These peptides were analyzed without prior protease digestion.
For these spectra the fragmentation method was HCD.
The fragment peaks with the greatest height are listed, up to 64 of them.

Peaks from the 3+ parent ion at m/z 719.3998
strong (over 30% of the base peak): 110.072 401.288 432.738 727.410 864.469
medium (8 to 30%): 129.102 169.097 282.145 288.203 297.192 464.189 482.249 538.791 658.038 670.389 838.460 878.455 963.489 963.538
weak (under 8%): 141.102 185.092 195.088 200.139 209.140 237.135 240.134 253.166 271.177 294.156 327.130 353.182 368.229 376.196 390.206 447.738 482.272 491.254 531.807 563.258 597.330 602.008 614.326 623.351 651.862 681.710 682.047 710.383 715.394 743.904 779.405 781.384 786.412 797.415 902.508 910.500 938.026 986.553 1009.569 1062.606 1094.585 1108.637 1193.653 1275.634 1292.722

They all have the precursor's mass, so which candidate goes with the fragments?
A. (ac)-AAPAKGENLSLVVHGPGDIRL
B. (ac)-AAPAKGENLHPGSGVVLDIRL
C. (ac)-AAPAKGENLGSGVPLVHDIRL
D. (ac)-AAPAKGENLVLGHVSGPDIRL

Choice A ((ac)-AAPAKGENLSLVVHGPGDIRL). b and y ions that find a matching peak: 27 for A, 12 for B, 12 for C and 14 for D.

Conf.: 0.99
Peak identities: imm(H) at 110.07, int. AP-CO at 141.10, int. AP at 169.10, b2 at 185.09, int. HG at 195.09, int. AK at 200.14, int. VH-CO at 209.14, int. VH at 237.14, int. APA at 240.13, y2-NH3 at 271.18, b3 at 282.15, y2 at 288.20, int. VHG at 294.16, int. PAK at 297.19, int. GPGD at 327.13, b4 at 353.18, int. APAK at 368.23, y3 at 401.29, y8^2 at 432.74, b9^2 at 447.74, b10-H2O^2 at 482.25, y9^2 at 482.27, b10^2 at 491.25, y10^2 at 531.81, b11-H2O^2 at 538.79, b12^2 at 597.33, y12-NH3^2 at 623.35, y19^3 at 658.04, y6 at 670.39, y7-NH3 at 710.38, b14^2 at 715.39, y7 at 727.41, b15^2 at 743.90, b8 at 781.38, y16^2 at 838.46, y8 at 864.47, b18^2 at 878.46, y17^2 at 902.51, y18^2 at 938.03, b10-H2O at 963.49, y9 at 963.54, y19^2 at 986.55, y10 at 1062.61, b11 at 1094.59, b12 at 1193.65, b13 at 1292.72